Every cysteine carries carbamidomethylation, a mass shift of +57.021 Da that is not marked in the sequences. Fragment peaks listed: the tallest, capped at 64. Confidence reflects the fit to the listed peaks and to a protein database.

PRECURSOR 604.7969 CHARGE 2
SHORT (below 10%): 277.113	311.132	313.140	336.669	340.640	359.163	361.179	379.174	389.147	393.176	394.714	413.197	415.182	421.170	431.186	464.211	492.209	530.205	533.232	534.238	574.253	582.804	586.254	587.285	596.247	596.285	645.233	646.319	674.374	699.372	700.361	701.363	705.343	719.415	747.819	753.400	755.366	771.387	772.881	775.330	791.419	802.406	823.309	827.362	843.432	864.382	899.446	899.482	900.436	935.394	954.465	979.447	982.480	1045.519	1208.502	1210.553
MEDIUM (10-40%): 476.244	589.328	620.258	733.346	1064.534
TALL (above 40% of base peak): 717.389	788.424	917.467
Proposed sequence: SGFEAQLSDVR 99%
Modified residues: none
Molecular formula: C51H81N15O19
Calculated mass: 1207.5833 Da
Error: -3.4 ppm
Bonds covered: 7 of 10
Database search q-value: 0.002
Protein match: Keratin, type I cytoskeletal 19 (Krt19, P19001)
Residues: 346-356
Order not shown by the fragments: S1-G2, S8-D9, V10-R11
Fragment matches:
393.176: a4
394.714: y7 2+
421.170: b4
464.211: a5
476.244: y4
492.209: b5
589.328: y5
596.285: parent-NH3 2+
620.258: b6
699.372: y6-H2O
700.361: y6-NH3
717.389: y6
733.346: b7
771.387: y7-NH3
788.424: y7
899.446: y8-H2O
900.436: y8-NH3
917.467: y8
935.394: b9
1064.534: y9

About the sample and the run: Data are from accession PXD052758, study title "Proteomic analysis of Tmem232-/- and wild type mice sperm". The sample was obtained from Mus musculus. Conditions of this sample: material: sperm from caudal epididymis; time: 8 weeks old; multiplexed genotypes: Tmem232 knockout and wild type. Proteins were subjected to digestion with trypsin. Instrument for these spectra: timsTOF Pro. These are deconvoluted peaks, so an ion of higher charge, the precursor included, can appear at its 1+ m/z.